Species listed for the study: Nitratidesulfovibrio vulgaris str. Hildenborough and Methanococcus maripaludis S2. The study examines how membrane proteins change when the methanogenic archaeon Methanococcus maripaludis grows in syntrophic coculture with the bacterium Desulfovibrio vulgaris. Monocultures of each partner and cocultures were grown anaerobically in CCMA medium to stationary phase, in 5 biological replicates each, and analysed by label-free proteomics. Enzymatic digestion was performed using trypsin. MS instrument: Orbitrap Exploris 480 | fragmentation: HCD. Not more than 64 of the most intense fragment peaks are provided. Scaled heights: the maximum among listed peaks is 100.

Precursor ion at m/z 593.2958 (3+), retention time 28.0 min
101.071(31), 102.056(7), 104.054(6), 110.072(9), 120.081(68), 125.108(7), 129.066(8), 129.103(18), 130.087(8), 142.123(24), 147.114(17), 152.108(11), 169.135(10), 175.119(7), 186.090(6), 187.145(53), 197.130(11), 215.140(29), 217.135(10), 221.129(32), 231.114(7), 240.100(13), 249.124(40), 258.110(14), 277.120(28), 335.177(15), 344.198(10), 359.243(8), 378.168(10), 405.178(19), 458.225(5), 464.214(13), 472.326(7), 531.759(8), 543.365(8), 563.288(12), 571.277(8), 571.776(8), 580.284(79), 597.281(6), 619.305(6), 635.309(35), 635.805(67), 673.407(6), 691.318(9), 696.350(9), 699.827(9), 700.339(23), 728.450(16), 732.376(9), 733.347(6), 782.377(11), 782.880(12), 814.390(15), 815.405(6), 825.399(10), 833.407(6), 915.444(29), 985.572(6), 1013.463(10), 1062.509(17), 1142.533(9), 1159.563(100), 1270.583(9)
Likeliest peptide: LTFEQPFTNHVEGMK
Probability: 99%
PTMs: none; Elemental formula: C80H120N20O24S; Precursor error: +8.5 ppm; Share of listed intensity explained: 81%; Organism: Nitratidesulfovibrio vulgaris; Residues whose order the peaks leave open: L1-T2, F3-Q5, N9-H10, G13-M14
Assignments: 101.071 Q immonium, 102.056 E immonium, 104.054 M immonium, 110.072 H immonium, 120.081 F immonium, 129.103 y1-H2O, 130.087 y1-NH3, 147.114 y1, 187.145 a2, 197.130 b2-H2O, 215.140 b2, 221.129 internal TF-CO, 231.114 internal TF-H2O, 240.100 internal EQ-H2O, 249.124 internal TF, 258.110 internal EQ, 277.120 internal FE, 335.177 y3, 344.198 b3-H2O, 378.168 internal TFE, 405.178 internal FEQ, 458.225 y8++, 464.214 y4, 531.759 y9++, 563.288 y5, 571.277 y10-H2O++, 571.776 y10-NH3++, 580.284 y10++, 597.281 internal PFTNH, 619.305 b5, 635.309 y11-H2O++, 635.805 y11-NH3++, 696.350 internal PFTNHV, 699.827 y12-H2O++, 782.377 y13++, 782.880 y13++ iso1, 814.390 y7, 915.444 y8, 1062.509 y9, 1142.533 y10-NH3, 1159.563 y10, 1270.583 y11-NH3